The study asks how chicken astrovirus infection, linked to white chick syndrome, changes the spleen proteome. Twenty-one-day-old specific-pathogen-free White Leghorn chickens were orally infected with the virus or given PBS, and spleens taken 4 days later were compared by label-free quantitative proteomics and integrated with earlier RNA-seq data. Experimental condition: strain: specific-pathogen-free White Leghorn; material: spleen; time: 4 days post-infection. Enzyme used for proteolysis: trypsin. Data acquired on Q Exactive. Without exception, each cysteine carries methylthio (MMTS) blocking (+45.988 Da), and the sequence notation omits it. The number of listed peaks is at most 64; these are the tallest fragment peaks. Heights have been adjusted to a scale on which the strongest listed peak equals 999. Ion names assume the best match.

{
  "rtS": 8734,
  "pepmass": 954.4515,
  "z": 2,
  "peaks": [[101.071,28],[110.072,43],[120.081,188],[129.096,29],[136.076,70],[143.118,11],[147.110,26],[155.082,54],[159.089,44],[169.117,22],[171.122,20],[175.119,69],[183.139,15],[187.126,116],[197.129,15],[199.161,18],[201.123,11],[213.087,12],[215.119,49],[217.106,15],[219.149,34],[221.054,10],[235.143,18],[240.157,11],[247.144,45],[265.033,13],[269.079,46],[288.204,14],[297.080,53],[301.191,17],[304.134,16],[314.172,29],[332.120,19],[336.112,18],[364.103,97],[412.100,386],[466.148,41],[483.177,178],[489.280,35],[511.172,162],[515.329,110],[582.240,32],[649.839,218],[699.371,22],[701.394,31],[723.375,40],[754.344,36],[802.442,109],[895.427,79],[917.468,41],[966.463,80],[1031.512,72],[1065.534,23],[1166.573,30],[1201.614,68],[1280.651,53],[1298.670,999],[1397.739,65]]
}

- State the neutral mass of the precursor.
  Neutral mass: 1906.888 Da; formula: (m/z − 1.00728) × 2.

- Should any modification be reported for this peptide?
  No modification to report.

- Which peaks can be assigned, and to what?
  * 1298.670 = y12
* 412.100 = b3
* 649.839 = y12^2
* 120.081 = F immonium
* 483.177 = a4
* 511.172 = b4
* 515.329 = y4
* 802.442 = y7
* 1031.512 = y9
* 175.119 = y1
* 1201.614 = y11
* 1397.739 = y13
* 155.082 = int(PG)
* 1280.651 = y12-18
* 269.079 = a2
* 917.468 = y8
* 701.394 = y6
* 314.172 = int(DVV)
* 699.371 = y13^2
* 197.129 = int(VP)
* 288.204 = y2
* 265.033 = int(CD)

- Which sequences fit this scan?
  * FCDVVPGLNDTADNLLR 99%

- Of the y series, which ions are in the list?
  y1, y2, y4, y6, y7, y8, y9, y11, y12 and y13.

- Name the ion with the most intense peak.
  Peak at m/z 1298.670, assigned y12: the last 12 residues (PGLNDTADNLLR), charge 1+.